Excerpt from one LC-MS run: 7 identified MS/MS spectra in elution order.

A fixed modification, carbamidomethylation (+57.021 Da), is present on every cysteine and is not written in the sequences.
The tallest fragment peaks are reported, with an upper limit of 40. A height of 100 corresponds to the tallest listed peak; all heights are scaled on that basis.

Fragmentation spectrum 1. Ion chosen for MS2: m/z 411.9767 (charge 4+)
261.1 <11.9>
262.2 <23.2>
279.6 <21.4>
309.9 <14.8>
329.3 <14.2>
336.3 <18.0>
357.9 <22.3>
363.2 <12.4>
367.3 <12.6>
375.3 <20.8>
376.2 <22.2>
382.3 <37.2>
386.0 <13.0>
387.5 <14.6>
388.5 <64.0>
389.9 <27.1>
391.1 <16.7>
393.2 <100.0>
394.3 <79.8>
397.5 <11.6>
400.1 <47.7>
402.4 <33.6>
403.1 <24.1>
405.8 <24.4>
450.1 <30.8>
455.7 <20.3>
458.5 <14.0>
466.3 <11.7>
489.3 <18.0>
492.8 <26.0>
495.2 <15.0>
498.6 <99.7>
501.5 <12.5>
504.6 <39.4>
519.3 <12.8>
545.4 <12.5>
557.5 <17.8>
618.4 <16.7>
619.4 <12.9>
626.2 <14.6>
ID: HR(+6.02)EEVGALQSHIEK(+6.02)
Estimated probability: 0.95
Theoretical neutral mass: 1643.8782 Da | Precursor neutral mass: 1643.878 Da
Annotated peaks: y8(2+) (466.3); b4(2+) (279.6); b5(2+) (329.3); b7(2+) (393.2); b8(2+) (450.1); b10(2+) (557.5); b11(2+) (626.2); b13(3+) (498.6)

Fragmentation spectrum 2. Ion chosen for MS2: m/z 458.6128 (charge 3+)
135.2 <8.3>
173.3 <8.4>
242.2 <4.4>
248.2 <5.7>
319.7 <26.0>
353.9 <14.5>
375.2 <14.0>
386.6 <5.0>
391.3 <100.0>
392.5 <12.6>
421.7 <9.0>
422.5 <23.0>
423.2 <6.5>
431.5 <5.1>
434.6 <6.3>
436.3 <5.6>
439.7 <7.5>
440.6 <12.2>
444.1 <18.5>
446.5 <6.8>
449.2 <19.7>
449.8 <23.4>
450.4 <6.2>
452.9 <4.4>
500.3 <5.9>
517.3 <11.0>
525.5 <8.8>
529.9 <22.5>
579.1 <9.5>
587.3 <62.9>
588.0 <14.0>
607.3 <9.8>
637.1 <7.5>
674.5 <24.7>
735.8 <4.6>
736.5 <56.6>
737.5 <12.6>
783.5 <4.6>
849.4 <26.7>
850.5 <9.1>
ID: TVDR(+6.02)EELK(+6.02)PIR(+6.02)
Estimated probability: 0.99
Theoretical neutral mass: 1372.8173 Da | Precursor neutral mass: 1372.817 Da
Annotated peaks: y3 (391.3); y4 (525.5); y5(2+) (319.7); y7(2+) (449.2); y8(2+) (529.9); y8(3+) (353.9); y9(2+) (587.3); y10(2+) (637.1); b5 (607.3); b6 (736.5); b7 (849.4); y7-H2O(2+) (439.7); a2 (173.3); prec-H2O(3+) (452.9); y3 iso1 (392.5); b6 iso1 (737.5); b7 iso1 (850.5)

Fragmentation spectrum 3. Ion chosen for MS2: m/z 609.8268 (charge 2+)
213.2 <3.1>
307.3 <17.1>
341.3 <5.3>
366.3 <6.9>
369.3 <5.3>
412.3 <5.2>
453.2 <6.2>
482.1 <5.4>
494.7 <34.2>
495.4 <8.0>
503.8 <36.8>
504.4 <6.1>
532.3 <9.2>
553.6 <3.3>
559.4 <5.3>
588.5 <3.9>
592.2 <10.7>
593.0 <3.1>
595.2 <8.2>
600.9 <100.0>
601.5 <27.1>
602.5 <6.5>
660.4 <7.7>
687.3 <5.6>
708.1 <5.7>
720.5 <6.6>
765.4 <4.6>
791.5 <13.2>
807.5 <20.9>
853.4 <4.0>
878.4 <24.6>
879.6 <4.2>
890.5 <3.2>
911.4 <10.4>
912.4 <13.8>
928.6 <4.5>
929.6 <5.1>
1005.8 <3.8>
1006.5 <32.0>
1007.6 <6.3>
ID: LVQAFQYTDK(+6.02)
Estimated probability: 0.99
Theoretical neutral mass: 1217.6388 Da | Precursor neutral mass: 1217.639 Da
Annotated peaks: y3 (369.3); y4 (532.3); y5 (660.4); y6 (807.5); y7 (878.4); y8 (1006.5); y8(2+) (503.8); b2 (213.2); b3 (341.3); b4 (412.3); b5 (559.4); b6 (687.3); prec-H2O(2+) (600.9); y7 iso1 (879.6); y8 iso1 (1007.6)

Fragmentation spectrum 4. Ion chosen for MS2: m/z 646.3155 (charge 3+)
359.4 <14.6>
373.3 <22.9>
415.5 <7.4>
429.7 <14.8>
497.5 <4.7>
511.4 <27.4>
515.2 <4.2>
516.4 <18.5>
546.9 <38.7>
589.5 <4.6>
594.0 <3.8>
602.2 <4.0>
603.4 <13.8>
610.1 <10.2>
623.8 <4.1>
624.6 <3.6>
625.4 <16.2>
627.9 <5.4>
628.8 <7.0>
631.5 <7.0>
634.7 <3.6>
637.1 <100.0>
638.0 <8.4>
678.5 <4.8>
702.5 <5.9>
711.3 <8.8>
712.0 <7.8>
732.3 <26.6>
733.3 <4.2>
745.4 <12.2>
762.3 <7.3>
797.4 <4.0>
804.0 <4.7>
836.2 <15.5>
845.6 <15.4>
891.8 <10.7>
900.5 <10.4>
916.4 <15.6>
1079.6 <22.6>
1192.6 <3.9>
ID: HEM(+15.99)PPHIYAITDTAYR(+6.02)
Estimated probability: 0.90
Close rivals: HEMPP(+15.99)HIYAITDTAYR(+6.02) (prob. 0.05)
Positional isomers that this scan does not fully resolve.
Theoretical neutral mass: 1935.9245 Da | Precursor neutral mass: 1935.925 Da
Annotated peaks, taking the likeliest candidate: y3 (415.5); y4 (516.4); y5 (631.5); y6 (732.3); y7 (845.6); y8 (916.4); y9 (1079.6); y10 (1192.6); y14(2+) (836.2); y15(2+) (900.5); b6 (745.4); b6(2+) (373.3); b7(2+) (429.7); b9(2+) (546.9); b10(2+) (603.4); b12(2+) (711.3); b14(2+) (797.4); y15-H2O(2+) (891.8); b12-H2O(2+) (702.5); b8(2+) or b4 (511.4); y6 iso1 (733.3)

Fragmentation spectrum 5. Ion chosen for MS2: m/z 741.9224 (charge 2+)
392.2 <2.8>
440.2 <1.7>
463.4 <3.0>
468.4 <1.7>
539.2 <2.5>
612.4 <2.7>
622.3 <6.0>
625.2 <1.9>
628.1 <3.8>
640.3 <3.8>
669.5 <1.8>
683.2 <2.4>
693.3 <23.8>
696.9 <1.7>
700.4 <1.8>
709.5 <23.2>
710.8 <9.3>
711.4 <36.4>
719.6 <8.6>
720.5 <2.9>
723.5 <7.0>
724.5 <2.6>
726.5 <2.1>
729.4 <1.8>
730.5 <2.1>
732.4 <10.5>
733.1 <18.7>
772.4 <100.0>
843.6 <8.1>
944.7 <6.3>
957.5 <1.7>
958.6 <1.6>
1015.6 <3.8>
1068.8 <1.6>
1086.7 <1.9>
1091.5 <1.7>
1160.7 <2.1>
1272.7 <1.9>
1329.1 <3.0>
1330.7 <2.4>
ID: LLAVAATAPPDAPNR(+6.02)
Estimated probability: 0.99
Theoretical neutral mass: 1481.8298 Da | Precursor neutral mass: 1481.830 Da
Annotated peaks: y3 (392.2); y4 (463.4); y7 (772.4); y8 (843.6); y9 (944.7); y10 (1015.6); b5 (468.4); b6 (539.2); b7 (640.3); b8 (711.4); b7-H2O (622.3); b8-H2O (693.3); a7 (612.4); a13 (1160.7); prec-H2O(2+) (733.1)

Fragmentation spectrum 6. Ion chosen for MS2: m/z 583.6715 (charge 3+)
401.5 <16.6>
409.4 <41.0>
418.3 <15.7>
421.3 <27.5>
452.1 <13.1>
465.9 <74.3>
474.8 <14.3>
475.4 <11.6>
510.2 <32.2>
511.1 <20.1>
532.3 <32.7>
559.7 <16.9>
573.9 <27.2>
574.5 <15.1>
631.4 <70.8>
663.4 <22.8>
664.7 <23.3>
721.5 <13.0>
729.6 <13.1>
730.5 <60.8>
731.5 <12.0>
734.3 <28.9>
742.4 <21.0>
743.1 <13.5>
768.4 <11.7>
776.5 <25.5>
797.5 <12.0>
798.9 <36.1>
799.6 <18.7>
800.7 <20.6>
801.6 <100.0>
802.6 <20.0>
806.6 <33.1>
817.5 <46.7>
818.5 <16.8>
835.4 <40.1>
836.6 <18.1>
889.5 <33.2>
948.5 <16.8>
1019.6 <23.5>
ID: HGLLPSETIAVVEHIK(+6.02)
Estimated probability: 0.99
Theoretical neutral mass: 1747.9928 Da | Precursor neutral mass: 1747.993 Da
Annotated peaks: y4 (532.3); y5 (631.4); y6 (730.5); y7 (801.6); y7(2+) (401.5); y13(2+) (721.5); y15(2+) (806.6); b4 (421.3); b8 (835.4); b8(2+) (418.3); b9 (948.5); b9(2+) (474.8); b10 (1019.6); b10(2+) (510.2); b14(2+) (742.4); b15(2+) (798.9); y15-H2O(2+) (797.5); b8-H2O (817.5); b8-H2O(2+) (409.4); b9-H2O(2+) (465.9); y6 iso1 (731.5); y7 iso1 (802.6); b8-H2O iso1 (818.5); b8 iso1 (836.6)

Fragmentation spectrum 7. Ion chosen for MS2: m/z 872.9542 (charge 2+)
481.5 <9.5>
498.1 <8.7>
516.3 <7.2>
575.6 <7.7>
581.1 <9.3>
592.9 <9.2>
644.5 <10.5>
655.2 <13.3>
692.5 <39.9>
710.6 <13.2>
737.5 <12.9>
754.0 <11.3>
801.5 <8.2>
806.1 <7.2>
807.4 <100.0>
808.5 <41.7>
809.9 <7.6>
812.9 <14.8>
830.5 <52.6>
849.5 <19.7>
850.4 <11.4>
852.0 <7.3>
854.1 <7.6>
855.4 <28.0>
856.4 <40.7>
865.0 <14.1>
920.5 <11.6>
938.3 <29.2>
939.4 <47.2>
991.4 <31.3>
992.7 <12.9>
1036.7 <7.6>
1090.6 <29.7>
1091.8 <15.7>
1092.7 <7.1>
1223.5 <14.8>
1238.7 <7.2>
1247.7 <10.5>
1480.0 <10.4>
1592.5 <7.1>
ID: FMQTFVLAPEGSVANK(+6.02)
Estimated probability: 0.90
Theoretical neutral mass: 1743.8961 Da | Precursor neutral mass: 1743.894 Da
Annotated peaks: y6 (581.1); y7 (710.6); y8 (807.4); y10 (991.4); y11 (1090.6); b5 (655.2); b6 (754.0); b8 (938.3); b15 (1592.5); b6-NH3 (737.5); b7-H2O (849.5); b8-H2O (920.5); y8 iso1 (808.5)

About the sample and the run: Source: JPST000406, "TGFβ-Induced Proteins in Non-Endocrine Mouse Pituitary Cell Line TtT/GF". The specimen is from Mus musculus. Conditions of this sample: strain: TtT/GF; material: cultured cells; silac mix: vehicle (light) and SB431542 TGFβ receptor I inhibitor (heavy); fraction: fraction 11. Digestion of the proteins employed trypsin. Measured on LTQ Orbitrap. Low-resolution MS/MS; allow 0.5 m/z on fragment masses.